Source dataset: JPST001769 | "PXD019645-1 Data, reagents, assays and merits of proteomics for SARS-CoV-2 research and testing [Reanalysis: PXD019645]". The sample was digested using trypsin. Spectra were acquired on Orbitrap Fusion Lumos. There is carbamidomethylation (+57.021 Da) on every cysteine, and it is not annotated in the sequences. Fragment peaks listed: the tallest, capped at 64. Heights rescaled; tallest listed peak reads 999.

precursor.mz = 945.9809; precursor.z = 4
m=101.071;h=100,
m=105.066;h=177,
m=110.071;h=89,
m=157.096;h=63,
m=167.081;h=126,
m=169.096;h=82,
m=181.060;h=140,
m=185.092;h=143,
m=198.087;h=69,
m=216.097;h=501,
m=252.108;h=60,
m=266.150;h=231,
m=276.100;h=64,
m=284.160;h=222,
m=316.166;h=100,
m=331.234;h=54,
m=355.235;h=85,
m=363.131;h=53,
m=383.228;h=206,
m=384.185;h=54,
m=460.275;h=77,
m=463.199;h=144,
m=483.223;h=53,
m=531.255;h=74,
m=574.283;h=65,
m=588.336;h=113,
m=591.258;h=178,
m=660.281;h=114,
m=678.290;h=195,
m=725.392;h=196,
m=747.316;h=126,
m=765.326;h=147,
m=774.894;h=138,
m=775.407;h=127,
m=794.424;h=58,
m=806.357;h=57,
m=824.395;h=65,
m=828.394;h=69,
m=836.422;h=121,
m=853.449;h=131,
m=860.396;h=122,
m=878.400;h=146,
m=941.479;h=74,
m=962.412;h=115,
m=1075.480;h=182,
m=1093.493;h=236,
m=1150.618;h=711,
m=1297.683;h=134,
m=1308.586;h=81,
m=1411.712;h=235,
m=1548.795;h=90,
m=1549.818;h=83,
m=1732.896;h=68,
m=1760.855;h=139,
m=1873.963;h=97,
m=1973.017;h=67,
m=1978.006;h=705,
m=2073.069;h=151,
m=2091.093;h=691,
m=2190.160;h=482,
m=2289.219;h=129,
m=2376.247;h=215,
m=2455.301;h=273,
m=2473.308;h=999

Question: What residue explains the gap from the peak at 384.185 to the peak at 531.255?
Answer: Gap: 147.070 | Match: phenylalanine (F) | Residue mass: 147.068

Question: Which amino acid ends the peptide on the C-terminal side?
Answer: The residue is lysine (K).

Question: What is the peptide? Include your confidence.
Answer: SQPAFM[Oxidation]QSSLSQPSVVLSGTAIHNFPTVQHQELAK (0.99)

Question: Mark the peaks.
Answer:
m/z 101.071: immonium Q
m/z 110.071: immonium H
m/z 157.096: internal PS-CO
m/z 167.081: internal PS-H2O
m/z 169.096: internal PA
m/z 185.092: internal PS
m/z 198.087: b2-H2O
m/z 216.097: b2
m/z 252.108: internal HN
m/z 266.150: internal PSV-H2O
m/z 276.100: internal M[Oxidation]Q
m/z 284.160: internal PSV
m/z 316.166: internal PAF
m/z 331.234: y3
m/z 363.131: internal M[Oxidation]QS
m/z 383.228: internal PSVV
m/z 384.185: b4
m/z 460.275: y4
m/z 463.199: internal PAFM[Oxidation]
m/z 531.255: b5
m/z 588.336: y5
m/z 591.258: internal PAFM[Oxidation]Q
m/z 660.281: b6-H2O
m/z 678.290: b6
m/z 725.392: y6
m/z 774.894: y13(2+)
m/z 806.357: b7
m/z 836.422: y7-NH3
m/z 853.449: y7
m/z 941.479: parent-H2O(4+)
m/z 962.412: b9-H2O
m/z 1075.480: b10-H2O
m/z 1093.493: b10
m/z 1150.618: y10
m/z 1297.683: y11
m/z 1308.586: b12
m/z 1548.795: y13
m/z 1732.896: y15
m/z 1873.963: y17-NH3
m/z 1978.006: y18
m/z 2073.069: y19-H2O
m/z 2091.093: y19
m/z 2190.160: y20
m/z 2289.219: y21
m/z 2376.247: y22
m/z 2455.301: y23-H2O
m/z 2473.308: y23

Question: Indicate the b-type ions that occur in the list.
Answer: b2, b4, b5, b6, b7, b10 and b12.

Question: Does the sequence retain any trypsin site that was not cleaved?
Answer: No missed sites.